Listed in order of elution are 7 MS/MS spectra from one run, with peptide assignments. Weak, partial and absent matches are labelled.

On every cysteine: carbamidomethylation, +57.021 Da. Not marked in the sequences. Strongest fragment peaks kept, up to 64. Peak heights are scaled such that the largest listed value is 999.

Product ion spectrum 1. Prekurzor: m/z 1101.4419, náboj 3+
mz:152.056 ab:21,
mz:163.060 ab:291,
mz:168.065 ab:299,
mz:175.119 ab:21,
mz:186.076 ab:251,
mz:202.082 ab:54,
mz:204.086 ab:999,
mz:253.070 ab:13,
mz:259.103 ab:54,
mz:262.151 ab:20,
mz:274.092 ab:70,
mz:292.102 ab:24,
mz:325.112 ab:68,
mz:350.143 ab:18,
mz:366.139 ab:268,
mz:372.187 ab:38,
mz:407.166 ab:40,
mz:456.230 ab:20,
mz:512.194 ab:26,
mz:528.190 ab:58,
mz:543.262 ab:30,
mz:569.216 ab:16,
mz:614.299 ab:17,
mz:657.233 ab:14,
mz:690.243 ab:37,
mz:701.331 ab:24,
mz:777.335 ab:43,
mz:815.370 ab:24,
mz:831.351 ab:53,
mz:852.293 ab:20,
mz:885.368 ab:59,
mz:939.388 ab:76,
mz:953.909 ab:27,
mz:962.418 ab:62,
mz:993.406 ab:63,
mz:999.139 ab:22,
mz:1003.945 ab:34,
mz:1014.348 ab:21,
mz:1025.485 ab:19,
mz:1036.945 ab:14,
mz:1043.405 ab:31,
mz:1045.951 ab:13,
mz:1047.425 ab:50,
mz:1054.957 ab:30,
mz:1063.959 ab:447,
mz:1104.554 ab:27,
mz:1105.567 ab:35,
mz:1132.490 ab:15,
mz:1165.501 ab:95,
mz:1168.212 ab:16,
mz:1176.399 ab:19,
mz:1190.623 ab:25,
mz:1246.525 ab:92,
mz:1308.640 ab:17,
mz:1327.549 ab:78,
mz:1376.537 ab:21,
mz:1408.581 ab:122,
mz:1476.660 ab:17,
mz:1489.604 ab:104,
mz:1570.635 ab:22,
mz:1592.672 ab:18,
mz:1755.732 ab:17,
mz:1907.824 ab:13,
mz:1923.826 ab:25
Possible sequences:
1) NSGLYTCQANNSASGHSR with an N-glycan of about 1378 Da, composition not settled - 90%
Labelled peaks: HexNAc-2H2O oxonium (168.065) | y1 (175.119) | HexNAc-H2O oxonium (186.076) | b2 (202.082) | HexNAc oxonium (204.086) | b3 (259.103) | y2 (262.151) | HexHexNAc oxonium (366.139) | b4 (372.187) | y4 (456.230) | Hex2HexNAc oxonium (528.190) | y5 (543.262) | y6 (614.299) | y7 (701.331) | Y2+++ (777.335) | y8 (815.370) | Y3+++ (831.351) | Y4+++ (885.368) | Y5+++ (939.388) | Y0++ (962.418) | Y1++ (1063.959) | Y2++ (1165.501) | Y3++ (1246.525) | Y4++ (1327.549) | Y5++ (1408.581) | Y0 (1923.826)

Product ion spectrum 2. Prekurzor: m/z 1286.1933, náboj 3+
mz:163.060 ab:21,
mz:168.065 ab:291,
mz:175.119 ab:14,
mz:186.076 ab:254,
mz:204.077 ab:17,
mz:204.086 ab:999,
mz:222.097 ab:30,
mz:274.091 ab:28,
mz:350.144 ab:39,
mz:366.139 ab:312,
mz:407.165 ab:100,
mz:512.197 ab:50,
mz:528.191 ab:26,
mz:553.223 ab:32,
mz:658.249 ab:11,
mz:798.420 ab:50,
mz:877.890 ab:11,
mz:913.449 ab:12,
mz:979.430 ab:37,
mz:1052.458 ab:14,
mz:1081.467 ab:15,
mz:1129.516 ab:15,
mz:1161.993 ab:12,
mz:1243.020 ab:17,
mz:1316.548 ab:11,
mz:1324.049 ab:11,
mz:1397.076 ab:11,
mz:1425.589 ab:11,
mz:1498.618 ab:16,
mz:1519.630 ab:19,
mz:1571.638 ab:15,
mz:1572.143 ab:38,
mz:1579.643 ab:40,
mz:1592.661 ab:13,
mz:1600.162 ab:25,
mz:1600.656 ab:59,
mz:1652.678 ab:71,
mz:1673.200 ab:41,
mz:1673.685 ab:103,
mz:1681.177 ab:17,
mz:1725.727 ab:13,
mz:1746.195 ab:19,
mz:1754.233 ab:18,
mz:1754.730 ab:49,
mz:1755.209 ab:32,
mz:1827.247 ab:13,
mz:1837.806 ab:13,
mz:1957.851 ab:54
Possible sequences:
1) GYYNQSEDGSHTLQR, glycosylated (about 2102 Da of glycan, composition uncertain) - 90%
Labelled peaks: HexNAc-2H2O oxonium (168.065) | y1 (175.119) | HexNAc-H2O oxonium (186.076) | HexNAc oxonium (204.086) | HexHexNAc oxonium (366.139) | HexHexNAcFuc oxonium (512.197) | Hex2HexNAc oxonium (528.191) | y7 (798.420) | Y0++ (877.890) | y8 (913.449) | Y1++ (979.430) | Y1+Fuc++ (1052.458) | y10 (1129.516) | Y3++ (1161.993) | Y4++ (1243.020) | Y5++ (1324.049) | Y1 (1957.851)

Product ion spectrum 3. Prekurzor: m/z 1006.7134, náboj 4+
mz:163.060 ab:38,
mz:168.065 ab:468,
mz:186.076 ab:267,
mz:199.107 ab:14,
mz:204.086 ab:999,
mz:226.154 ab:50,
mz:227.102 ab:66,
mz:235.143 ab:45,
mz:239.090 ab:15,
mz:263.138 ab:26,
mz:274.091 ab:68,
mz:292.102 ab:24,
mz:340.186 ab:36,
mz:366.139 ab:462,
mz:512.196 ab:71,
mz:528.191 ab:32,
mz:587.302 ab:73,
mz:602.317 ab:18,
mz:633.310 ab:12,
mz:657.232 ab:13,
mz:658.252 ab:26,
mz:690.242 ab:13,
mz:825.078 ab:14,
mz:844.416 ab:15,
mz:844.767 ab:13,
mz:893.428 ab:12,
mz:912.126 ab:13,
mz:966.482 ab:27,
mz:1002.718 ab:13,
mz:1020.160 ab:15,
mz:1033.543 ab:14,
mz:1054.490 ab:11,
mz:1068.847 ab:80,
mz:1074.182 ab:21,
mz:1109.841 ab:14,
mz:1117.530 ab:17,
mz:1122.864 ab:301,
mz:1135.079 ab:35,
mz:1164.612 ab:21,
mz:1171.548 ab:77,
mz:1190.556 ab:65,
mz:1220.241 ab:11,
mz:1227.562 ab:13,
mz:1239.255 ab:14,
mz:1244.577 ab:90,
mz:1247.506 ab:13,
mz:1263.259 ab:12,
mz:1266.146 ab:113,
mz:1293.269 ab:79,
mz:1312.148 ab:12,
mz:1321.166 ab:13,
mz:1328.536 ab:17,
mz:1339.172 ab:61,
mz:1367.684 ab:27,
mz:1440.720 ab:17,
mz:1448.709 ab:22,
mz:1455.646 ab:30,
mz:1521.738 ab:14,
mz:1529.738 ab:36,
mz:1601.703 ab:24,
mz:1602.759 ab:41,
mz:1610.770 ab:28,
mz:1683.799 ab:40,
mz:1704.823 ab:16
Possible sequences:
1) VYPELPKPSISSN(HexNAc3Hex4Fuc1NeuAc1)NSKPVEDK picked at isotope +1 - 90%
Mods: an N-glycan of composition HexNAc3Hex4Fuc1NeuAc1 on N13
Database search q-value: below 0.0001
Labelled peaks: HexNAc-2H2O oxonium (168.065) | HexNAc-H2O oxonium (186.076) | PE-CO internal (199.107) | HexNAc oxonium (204.086) | PK internal (226.154) | PE internal (227.102) | a2 (235.143) | b2 (263.138) | NeuAc-H2O oxonium (274.091) | NeuAc oxonium (292.102) | PEL internal (340.186) | HexHexNAc oxonium (366.139) | HexHexNAcFuc oxonium (512.196) | Hex2HexNAc oxonium (528.191) | y5 (587.302) | b5 (602.317) | HexHexNAcNeuAc oxonium (657.232) | Y2+++ (912.126) | Y4+++ (1020.160) | y19++ (1033.543) | Y5+++ (1074.182) | Y0++ (1164.612) | Y1++ (1266.146) | Y1+Fuc++ (1339.172) | Y2++ (1367.684) | Y2+Fuc++ (1440.720) | Y3++ (1448.709) | Y4++ (1529.738) | Y5++ (1610.770)

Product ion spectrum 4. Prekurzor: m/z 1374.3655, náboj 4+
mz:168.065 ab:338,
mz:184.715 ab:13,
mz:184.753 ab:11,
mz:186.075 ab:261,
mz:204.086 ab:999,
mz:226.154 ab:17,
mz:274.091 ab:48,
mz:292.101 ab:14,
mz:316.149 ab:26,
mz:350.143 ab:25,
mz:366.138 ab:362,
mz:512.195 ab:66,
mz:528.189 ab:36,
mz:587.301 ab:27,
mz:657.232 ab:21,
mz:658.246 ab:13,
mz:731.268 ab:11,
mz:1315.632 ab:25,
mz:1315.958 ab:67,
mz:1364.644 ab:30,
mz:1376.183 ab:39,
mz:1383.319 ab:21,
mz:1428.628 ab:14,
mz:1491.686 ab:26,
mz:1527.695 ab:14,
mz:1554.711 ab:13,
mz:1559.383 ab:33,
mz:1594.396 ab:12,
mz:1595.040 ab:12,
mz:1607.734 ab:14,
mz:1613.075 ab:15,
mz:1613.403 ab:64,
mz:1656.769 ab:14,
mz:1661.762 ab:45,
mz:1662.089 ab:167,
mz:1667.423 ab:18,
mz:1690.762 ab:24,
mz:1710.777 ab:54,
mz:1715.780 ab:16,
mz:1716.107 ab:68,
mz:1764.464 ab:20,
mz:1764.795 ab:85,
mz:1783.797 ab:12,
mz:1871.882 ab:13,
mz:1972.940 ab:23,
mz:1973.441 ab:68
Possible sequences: no confident match

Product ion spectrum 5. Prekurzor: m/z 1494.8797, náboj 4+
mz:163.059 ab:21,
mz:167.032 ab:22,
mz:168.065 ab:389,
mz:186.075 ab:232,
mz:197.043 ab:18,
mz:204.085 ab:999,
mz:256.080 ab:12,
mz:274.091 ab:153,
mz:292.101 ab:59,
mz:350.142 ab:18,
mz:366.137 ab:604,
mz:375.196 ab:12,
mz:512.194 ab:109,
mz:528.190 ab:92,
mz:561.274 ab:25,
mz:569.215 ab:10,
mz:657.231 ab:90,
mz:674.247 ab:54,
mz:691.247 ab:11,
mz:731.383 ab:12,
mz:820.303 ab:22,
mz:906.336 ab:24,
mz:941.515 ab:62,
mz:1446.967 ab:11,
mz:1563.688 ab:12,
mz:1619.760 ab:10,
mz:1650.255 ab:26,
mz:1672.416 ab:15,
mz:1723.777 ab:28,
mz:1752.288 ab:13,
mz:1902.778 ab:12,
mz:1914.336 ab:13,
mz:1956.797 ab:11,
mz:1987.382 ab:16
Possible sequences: no peptide assigned

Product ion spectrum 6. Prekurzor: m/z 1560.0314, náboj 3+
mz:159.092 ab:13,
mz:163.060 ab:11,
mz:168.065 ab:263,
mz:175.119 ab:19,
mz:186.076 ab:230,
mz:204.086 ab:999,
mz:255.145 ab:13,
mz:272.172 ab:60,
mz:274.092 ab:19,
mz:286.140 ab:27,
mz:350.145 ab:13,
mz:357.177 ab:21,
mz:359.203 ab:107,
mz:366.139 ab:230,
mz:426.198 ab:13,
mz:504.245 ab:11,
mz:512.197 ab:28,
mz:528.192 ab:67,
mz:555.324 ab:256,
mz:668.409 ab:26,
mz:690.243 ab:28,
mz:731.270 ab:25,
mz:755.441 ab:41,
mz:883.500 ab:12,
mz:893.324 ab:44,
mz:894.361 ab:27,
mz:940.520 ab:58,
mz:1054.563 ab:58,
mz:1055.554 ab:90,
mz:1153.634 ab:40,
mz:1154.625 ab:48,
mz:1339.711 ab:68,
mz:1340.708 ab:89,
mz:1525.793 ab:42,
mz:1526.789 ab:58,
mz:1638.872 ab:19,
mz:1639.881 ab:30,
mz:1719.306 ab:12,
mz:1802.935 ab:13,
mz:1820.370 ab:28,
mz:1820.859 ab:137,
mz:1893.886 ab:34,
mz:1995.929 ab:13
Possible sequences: no peptide assigned

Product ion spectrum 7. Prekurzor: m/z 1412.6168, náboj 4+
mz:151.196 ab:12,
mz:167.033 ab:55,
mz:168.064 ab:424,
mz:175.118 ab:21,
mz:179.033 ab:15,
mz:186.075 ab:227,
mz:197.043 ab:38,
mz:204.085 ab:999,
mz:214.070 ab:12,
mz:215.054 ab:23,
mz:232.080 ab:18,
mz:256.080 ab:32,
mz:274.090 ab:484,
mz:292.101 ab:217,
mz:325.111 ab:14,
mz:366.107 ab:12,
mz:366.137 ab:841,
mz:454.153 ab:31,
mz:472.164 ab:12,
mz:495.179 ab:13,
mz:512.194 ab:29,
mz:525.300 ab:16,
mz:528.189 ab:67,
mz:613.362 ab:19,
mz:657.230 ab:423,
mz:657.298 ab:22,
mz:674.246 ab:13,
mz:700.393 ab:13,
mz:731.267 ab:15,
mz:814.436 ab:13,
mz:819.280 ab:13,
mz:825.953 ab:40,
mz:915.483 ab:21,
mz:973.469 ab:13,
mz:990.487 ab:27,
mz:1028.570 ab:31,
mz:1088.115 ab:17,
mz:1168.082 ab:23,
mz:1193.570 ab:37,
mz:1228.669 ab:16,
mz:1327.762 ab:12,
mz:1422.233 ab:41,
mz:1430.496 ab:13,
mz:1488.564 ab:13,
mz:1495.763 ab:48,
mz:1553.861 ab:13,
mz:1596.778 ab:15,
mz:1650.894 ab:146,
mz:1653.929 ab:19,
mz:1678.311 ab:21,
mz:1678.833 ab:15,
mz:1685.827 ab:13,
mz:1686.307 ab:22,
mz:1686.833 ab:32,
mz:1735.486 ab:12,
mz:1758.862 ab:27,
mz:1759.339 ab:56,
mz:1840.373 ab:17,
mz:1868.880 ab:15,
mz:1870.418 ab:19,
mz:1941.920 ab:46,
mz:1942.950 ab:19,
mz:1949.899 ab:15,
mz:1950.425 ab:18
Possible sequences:
1) SN(HexNAc5Hex6Fuc1NeuAc3)YTPITNVPPEVTVLTNSPVELR - 90%
Mods: an N-glycan of composition HexNAc5Hex6Fuc1NeuAc3 on N2
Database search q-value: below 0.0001
Labelled peaks: HexNAc-2H2O oxonium (168.064) | y1 (175.118) | HexNAc-H2O oxonium (186.075) | HexNAc oxonium (204.085) | NeuAc-H2O oxonium (274.090) | NeuAc oxonium (292.101) | HexHexNAc oxonium (366.137) | HexHexNAcFuc oxonium (512.194) | PITNV internal (525.300) | Hex2HexNAc oxonium (528.189) | y5 (613.362) | HexHexNAcNeuAc oxonium (657.230) | y6 (700.393) | y7 (814.436) | y15++ (825.953) | y8 (915.483) | b9-NH3 (973.469) | b9 (990.487) | y9 (1028.570) | y20++ (1088.115) | y11 (1228.669) | y12 (1327.762) | Y1++ (1422.233) | y14 (1553.861) | Y2+Fuc++ (1596.778) | y15 (1650.894) | Y4++ (1685.827)

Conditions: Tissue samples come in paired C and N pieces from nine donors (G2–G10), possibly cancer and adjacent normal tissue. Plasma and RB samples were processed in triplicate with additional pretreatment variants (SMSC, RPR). Peptides were produced with trypsin as the protease. The fragments were produced by HCD.